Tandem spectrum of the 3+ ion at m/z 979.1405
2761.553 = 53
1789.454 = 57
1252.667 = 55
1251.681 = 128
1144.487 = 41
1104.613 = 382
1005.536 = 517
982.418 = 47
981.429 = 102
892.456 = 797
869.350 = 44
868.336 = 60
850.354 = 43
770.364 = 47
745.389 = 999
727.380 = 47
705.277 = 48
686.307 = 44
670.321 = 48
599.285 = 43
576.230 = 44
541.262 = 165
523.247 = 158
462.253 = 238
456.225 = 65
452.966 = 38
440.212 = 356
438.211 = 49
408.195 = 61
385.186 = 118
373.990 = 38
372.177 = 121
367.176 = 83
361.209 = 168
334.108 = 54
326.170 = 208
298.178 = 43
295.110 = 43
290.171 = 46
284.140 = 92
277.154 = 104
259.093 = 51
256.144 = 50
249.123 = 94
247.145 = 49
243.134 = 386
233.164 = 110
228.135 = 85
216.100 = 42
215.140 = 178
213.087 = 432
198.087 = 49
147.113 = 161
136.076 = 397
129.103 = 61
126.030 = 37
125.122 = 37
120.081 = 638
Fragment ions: {"147.113": "y1", "290.171": "y2", "361.209": "y3", "462.253": "y4", "745.389": "y6", "892.456": "y7", "1005.536": "y8", "1104.613": "y9", "1251.681": "y10", "243.134": "b2", "372.177": "b3", "705.277": "b6", "868.336": "b7", "981.429": "b8", "1144.487": "b9", "129.103": "y1-H2O", "727.380": "y6-H2O", "215.140": "a2", "198.087": "int(NT-H2O)", "213.087": "int(PD)", "216.100": "int(NT)", "228.135": "int(LN)", "247.145": "int(FV)", "249.123": "int(TF)", "256.144": "int(PW-CO)", "259.093": "int(EE)", "277.154": "int(YL)", "284.140": "int(PW)", "295.110": "int(MY)", "326.170": "int(PDL)", "334.108": "int(SDM)", "367.176": "int(PWT-H2O)", "385.186": "int(PWT)", "408.195": "int(MYL)", "440.212": "int(PDLN)", "456.225": "int(PWTA)", "541.262": "int(PDLNT)", "599.285": "int(PWTAE(me))", "120.081": "immonium F", "136.076": "immonium Y"}
Sequence: IEESDMYLYPDLNTFVIFPWTAE(me)K
ID confidence: 90%
Modifications: methylation on E23; Chemical formula: C139H199N27O41S; Calculated monoisotopic mass: 2934.4037 Da; Precursor mass error: -1.4 ppm; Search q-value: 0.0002; From protein: Glutamine synthetase (glnA, P12425); Neutral mass: 2934.400 Da

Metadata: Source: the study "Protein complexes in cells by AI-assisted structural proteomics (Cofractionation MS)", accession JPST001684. The biological material was derived from Bacillus subtilis subsp. subtilis str. 168. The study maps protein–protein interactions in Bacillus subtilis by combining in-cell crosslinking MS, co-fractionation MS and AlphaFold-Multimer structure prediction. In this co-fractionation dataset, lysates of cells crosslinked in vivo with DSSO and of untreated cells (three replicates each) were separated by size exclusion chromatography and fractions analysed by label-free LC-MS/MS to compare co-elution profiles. Sample details: strain: 168. Protein cleavage by trypsin. Recorded on Q Exactive.